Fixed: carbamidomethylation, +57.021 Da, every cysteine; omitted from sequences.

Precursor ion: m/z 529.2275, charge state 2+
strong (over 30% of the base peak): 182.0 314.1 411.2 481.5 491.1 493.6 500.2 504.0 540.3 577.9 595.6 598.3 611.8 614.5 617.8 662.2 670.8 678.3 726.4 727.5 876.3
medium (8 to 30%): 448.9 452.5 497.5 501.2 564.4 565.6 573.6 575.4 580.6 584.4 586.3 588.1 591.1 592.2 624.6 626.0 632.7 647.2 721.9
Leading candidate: DSEWEKTY [99%]
PTMs: none; Formula: C47H64N10O18; Monoisotopic mass: 1056.4400 Da; Error: +0.4 ppm; Backbone bonds with an ion: 4 of 7; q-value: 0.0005; Source protein: Fatty acid synthase subunit beta (fas1, Q9UUG0); Measured neutral mass: 1056.440 Da
Fragment assignments: 726.4 is y5, 876.3 is b7, 727.5 is y5+i, 540.3 is y4, 314.1 is b3-H2O, 182.0 is y1, 500.2 is b4-H2O, 411.2 is y3, 647.2 is b5

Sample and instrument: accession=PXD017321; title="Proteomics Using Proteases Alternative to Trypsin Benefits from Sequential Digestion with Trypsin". The analysed material came from Schizosaccharomyces pombe OY26. Sample conditions: strain: oy26; material: whole cell lysate; extract: in-gel digest with AspN. The proteins had been digested by Asp-N. Fragmentation was carried out by CID, with LTQ Orbitrap Elite as the instrument. Expect fragment mass errors of up to 0.5 m/z.